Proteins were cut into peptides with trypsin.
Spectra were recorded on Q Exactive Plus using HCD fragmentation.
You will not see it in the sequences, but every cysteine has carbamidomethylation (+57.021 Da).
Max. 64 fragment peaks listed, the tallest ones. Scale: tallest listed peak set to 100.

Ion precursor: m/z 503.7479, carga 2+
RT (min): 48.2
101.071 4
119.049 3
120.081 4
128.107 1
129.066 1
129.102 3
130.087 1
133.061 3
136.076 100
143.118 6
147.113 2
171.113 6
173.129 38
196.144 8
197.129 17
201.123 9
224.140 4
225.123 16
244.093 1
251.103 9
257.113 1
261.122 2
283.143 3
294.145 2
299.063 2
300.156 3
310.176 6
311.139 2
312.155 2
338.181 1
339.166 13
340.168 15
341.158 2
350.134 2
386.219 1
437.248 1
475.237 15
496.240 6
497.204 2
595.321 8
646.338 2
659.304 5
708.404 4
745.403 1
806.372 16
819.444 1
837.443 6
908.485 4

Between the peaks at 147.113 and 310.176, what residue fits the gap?
The gap amounts to 163.063; the matching residue is tyrosine (Y) at residue mass 163.063.

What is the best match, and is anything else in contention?
TVFYGEYK
Probability correct: 0.99
Close rivals: none in contention

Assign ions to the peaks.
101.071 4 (?)
119.049 3 (?)
120.081 4 (imm F)
128.107 1 (?)
129.066 1 (?)
129.102 3 (y1-H2O)
130.087 1 (y1-NH3)
133.061 3 (?)
136.076 100 (imm Y)
143.118 6 (?)
147.113 2 (y1)
171.113 6 (?)
173.129 38 (a2)
196.144 8 (?)
197.129 17 (?)
201.123 9 (b2)
224.140 4 (?)
225.123 16 (?)
244.093 1 (?)
251.103 9 (?)
257.113 1 (?)
261.122 2 (?)
283.143 3 (FY-CO internal)
294.145 2 (?)
299.063 2 (?)
300.156 3 (?)
310.176 6 (y2)
311.139 2 (FY internal)
312.155 2 (?)
338.181 1 (?)
339.166 13 (?)
340.168 15 (?)
341.158 2 (?)
350.134 2 (YGE internal)
386.219 1 (?)
437.248 1 (?)
475.237 15 (?)
496.240 6 (y4)
497.204 2 (FYGE internal)
595.321 8 (?)
646.338 2 (?)
659.304 5 (y5)
708.404 4 (?)
745.403 1 (?)
806.372 16 (y6)
819.444 1 (?)
837.443 6 (?)
908.485 4 (?)
Apparently also in the isolation window: VAELGTVYR (2+, m/z 504.28): b2 171.113, b3 300.156, y2 338.181, y3 437.248, y5 595.321, y6 708.404, y7 837.443, y8 908.485